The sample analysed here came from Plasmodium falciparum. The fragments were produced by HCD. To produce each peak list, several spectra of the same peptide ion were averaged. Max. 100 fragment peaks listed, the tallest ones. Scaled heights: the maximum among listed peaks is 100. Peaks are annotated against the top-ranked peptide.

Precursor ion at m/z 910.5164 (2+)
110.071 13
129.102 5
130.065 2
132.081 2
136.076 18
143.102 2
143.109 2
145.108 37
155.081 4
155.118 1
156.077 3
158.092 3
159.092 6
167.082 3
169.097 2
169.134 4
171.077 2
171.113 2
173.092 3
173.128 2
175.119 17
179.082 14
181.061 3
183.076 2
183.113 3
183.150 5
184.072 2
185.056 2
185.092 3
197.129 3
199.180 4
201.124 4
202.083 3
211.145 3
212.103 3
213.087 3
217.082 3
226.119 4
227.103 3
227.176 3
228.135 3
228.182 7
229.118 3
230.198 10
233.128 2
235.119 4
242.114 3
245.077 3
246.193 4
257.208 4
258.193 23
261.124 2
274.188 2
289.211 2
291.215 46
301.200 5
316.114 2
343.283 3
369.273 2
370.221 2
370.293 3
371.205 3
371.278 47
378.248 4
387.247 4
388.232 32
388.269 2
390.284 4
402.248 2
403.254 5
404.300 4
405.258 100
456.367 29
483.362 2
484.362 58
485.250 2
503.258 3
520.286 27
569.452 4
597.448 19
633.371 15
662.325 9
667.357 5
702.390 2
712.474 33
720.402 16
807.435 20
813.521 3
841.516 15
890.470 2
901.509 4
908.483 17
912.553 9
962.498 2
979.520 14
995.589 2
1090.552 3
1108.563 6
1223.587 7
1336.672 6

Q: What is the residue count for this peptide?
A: 14 amino acid residues.

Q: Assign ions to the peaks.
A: 145.108 (cleaved tag), 155.081 (int(AT-H2O)), 173.092 (int(AT)), 173.128 (int(SL-CO)), 183.113 (int(SL-H2O)), 199.180 (int(LI-CO)), 201.124 (int(SL)), 217.082 (int(DE-CO)), 227.176 (int(LI)), 229.118 (int(LD)), 230.198 (a1), 245.077 (int(DE)), 258.193 (b1), 274.188 (y1-NH3), 291.215 (y1), 316.114 (int(DEA)), 343.283 (a2), 371.278 (b2), 387.247 (y2-H2O), 388.232 (y2-NH3), 405.258 (y2), 456.367 (a3), 484.362 (b3), 503.258 (y3-NH3), 520.286 (y3), 569.452 (a4), 597.448 (b4), 633.371 (y4), 702.390 (y5-H2O), 712.474 (b5), 720.402 (y5), 807.435 (y6), 813.521 (a6), 841.516 (b6), 890.470 (y7-H2O), 901.509 (prec-H2O²⁺), 908.483 (y7), 912.553 (b7), 962.498 (y8-NH3), 979.520 (y8), 995.589 (b8-H2O), 1090.552 (y9-H2O), 1108.563 (y9), 1223.587 (y10), 1336.672 (y11)

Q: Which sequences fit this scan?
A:
- (+144.10)-ILILDEATSSLDNK(+144.10) | confident